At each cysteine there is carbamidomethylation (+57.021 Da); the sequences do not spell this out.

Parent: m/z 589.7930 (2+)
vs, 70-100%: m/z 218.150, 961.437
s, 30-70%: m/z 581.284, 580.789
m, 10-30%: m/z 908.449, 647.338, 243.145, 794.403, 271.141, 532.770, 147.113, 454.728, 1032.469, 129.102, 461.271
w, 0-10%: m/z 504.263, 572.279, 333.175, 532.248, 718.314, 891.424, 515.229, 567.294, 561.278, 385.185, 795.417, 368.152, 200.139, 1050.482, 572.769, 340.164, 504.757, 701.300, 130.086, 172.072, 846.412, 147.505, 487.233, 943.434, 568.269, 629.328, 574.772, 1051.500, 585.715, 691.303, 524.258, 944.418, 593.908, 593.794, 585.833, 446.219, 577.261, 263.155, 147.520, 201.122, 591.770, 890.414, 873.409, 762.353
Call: GGGVNFGEKDAK - 0.99
Mods: none
Measured neutral mass: 1177.571 Da
What each peak is:
y2: 218.150
b10: 961.437
precursor-NH3^2: 581.284
precursor-H2O^2: 580.789
y8: 908.449
y6: 647.338
a4: 243.145
y7: 794.403
b4: 271.141
y10^2: 532.770
y1: 147.113
y8^2: 454.728
b11: 1032.469
y1-H2O: 129.102
y4: 461.271
y9^2: 504.263
y3: 333.175
b6: 532.248
b8: 718.314
y8-NH3: 891.424
b6-NH3: 515.229
y11^2: 561.278
b5: 385.185
b5-NH3: 368.152
y2-H2O: 200.139
b8-NH3: 701.300
y1-NH3: 130.086
b3: 172.072
b9: 846.412
b10-H2O: 943.434
y6-H2O: 629.328
y10-NH3^2: 524.258
b10-NH3: 944.418
y8-NH3^2: 446.219
y2-NH3: 201.122

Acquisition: Sample conditions: run type: standard. Precursors were fragmented using HCD. No biological sample was used; the peptides were synthesised.